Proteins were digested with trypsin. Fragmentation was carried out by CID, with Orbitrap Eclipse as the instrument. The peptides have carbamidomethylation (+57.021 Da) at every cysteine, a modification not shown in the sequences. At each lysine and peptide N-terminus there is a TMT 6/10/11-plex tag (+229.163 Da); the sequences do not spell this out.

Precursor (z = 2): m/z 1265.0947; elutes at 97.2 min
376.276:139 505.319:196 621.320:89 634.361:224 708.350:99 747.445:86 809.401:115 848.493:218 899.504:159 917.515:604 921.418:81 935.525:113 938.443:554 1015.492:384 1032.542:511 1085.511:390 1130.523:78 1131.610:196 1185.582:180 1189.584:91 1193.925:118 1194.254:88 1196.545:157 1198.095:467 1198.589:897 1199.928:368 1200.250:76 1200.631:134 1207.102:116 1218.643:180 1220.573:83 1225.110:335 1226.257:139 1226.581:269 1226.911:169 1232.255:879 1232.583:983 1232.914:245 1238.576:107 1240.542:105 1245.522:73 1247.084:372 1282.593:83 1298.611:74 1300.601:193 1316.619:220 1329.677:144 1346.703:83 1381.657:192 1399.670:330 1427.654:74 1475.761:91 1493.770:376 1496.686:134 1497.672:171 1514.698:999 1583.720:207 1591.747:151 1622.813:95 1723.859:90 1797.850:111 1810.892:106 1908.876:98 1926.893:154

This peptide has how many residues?
The peptide has 17 residues.

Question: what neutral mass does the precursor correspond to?
The calculation (m/z − 1.00728) × 2 returns 2528.175 Da.

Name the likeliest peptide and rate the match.
1) YNNSTEFQSVDS[Phospho]TIEEK: 85%
2) YNNSTEFQSVDST[Phospho]IEEK: 15%

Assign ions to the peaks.
- 376.276: y1
- 505.319: y2
- 621.320: b3
- 634.361: y3
- 708.350: b4
- 747.445: y4
- 809.401: b5
- 848.493: y5
- 917.515: y6-H3PO4
- 921.418: b6-NH3
- 938.443: b6
- 1015.492: y6
- 1032.542: y7-H3PO4
- 1085.511: b7
- 1130.523: y7
- 1131.610: y8-H3PO4
- 1196.545: b8-NH3
- 1218.643: y9-H3PO4
- 1282.593: b9-H2O
- 1298.611: y9-H2O
- 1300.601: b9
- 1316.619: y9
- 1346.703: y10-H3PO4
- 1381.657: b10-H2O
- 1399.670: b10
- 1427.654: y10-NH3
- 1493.770: y11-H3PO4
- 1496.686: b11-H2O
- 1497.672: b11-NH3
- 1514.698: b11
- 1583.720: b12-H3PO4
- 1591.747: y11
- 1622.813: y12-H3PO4
- 1723.859: y13-H3PO4
- 1797.850: b14-H3PO4
- 1810.892: y14-H3PO4
- 1908.876: y14
- 1926.893: b15-H3PO4

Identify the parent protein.
Syntaxin, Qa-SNARE family (PF3D7_1104100, Q8IIW1), residues 183 to 199.

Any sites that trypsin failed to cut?
Zero missed sites.

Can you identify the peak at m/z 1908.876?
The peak at m/z 1908.876 belongs to y14, i.e. the last 14 residues (STEFQSVDSTIEEK), charge 1+.